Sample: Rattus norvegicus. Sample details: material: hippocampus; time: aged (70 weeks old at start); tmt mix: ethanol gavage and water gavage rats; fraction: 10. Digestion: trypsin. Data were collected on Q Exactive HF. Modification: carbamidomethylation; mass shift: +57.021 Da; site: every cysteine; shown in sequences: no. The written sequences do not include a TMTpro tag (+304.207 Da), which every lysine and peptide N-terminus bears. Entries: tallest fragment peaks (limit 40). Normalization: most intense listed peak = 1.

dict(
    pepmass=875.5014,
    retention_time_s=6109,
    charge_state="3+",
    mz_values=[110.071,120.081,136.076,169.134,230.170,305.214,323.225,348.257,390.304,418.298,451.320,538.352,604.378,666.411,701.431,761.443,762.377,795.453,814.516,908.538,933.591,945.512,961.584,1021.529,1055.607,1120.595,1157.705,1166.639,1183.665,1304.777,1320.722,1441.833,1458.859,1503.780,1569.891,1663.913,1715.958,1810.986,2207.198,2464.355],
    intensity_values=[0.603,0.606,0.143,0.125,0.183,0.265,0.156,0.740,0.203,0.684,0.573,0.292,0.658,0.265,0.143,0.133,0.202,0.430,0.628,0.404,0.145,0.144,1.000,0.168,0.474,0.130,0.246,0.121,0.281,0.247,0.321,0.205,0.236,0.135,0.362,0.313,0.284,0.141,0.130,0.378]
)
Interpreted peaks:
ion	m/z
Imm-H	110.071
Imm-F	120.081
intact tag	305.214
a1	390.304
b1	418.298
y1	451.320
y2	538.352
b2	604.378
y3	666.411
b3	701.431
y4	795.453
b4	814.516
y5	908.538
a5	933.591
b5	961.584
y6	1055.607
b7	1157.705
y7-NH3	1166.639
y7	1183.665
b8	1304.777
y8	1320.722
b9	1441.833
b10	1569.891
y11	1663.913
y12	1810.986
y15	2207.198
Matches: {"IWPLFPVFHQFLEQSK": 0.99}
Molecular formula: C117[13C]14H192N24[15N]4O28 | Calculated mass: 2623.4812 Da | Mass error: +0.4 ppm | Bonds covered: 14 of 15 | Observed mass: 2623.482 Da | Stretches of unproven order: P6-V7